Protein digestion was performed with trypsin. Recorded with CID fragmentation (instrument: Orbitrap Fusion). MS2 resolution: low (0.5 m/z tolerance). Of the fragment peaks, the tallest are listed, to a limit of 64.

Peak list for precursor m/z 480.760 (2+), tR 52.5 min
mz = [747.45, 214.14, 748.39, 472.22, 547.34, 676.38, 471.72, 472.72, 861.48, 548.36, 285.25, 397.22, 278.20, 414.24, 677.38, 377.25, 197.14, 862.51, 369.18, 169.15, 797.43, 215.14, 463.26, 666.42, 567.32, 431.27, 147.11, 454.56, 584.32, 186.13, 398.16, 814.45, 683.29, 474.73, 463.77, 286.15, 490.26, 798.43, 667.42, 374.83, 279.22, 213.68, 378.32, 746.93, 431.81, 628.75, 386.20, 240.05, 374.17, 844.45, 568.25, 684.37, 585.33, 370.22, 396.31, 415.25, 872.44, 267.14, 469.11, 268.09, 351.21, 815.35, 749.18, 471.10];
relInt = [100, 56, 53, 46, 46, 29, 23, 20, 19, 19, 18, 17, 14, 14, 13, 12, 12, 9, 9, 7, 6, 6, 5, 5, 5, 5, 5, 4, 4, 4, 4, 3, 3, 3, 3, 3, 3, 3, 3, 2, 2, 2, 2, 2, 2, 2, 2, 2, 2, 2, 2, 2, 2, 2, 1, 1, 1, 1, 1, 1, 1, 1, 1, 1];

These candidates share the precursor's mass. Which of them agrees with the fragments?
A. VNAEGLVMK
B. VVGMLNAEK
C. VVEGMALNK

Choice A (VNAEGLVMK).

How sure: secure
Ion assignments:
y1	147.11
a2	186.13
b2-NH3	197.14
b2	214.14
y2	278.20
b3	285.25
y3	377.25
y3 M+1	378.32
b4-NH3	397.22
b4-NH3 M+1	398.16
b4	414.24
b4 M+1	415.25
y8++	431.27
precursor-H2O++	472.22
y4	490.26
y5	547.34
y5 M+1	548.36
b6-NH3	567.32
b6-NH3 M+1	568.25
b6	584.32
b6 M+1	585.33
b7-NH3	666.42
b7-NH3 M+1	667.42
y6	676.38
y6 M+1	677.38
b7	683.29
b7 M+1	684.37
y7	747.45
y7 M+1	748.39
b8-NH3	797.43
b8-NH3 M+1	798.43
b8	814.45
b8 M+1	815.35
y8	861.48
y8 M+1	862.51